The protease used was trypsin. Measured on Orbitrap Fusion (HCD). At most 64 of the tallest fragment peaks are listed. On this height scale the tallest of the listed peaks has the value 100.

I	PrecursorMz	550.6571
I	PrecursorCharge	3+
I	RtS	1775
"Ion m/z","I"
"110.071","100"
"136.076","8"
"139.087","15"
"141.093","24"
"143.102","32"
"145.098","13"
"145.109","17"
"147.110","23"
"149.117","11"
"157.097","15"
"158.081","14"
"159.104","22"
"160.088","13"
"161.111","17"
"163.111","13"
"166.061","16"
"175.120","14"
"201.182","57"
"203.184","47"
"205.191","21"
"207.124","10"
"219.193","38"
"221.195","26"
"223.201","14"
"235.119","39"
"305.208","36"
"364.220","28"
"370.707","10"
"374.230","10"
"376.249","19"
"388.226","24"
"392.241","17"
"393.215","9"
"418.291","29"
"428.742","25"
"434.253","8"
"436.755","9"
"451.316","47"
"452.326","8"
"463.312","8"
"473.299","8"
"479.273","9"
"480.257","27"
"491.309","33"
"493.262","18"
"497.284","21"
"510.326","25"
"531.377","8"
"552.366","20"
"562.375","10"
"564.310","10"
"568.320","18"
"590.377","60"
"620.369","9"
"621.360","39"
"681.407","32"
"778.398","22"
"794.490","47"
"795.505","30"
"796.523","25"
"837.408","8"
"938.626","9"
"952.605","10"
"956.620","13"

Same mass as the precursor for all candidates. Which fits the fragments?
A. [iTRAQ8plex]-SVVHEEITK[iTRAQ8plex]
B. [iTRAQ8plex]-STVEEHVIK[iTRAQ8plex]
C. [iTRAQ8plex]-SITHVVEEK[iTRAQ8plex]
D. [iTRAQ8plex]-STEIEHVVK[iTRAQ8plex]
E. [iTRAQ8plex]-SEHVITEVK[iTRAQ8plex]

A

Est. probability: 0.99
Peak labels: 451.316 y1+, 552.366 y2+, 794.490 y4+, 392.241 b1+, 491.309 b2+, 590.377 b3+, 364.220 b4++, 428.742 b5++, 493.262 b6++, 621.360 y8-NH3++, 473.299 b2-H2O+, 463.312 a2+, 562.375 a3+, 110.071 imm H, 305.208 cleaved tag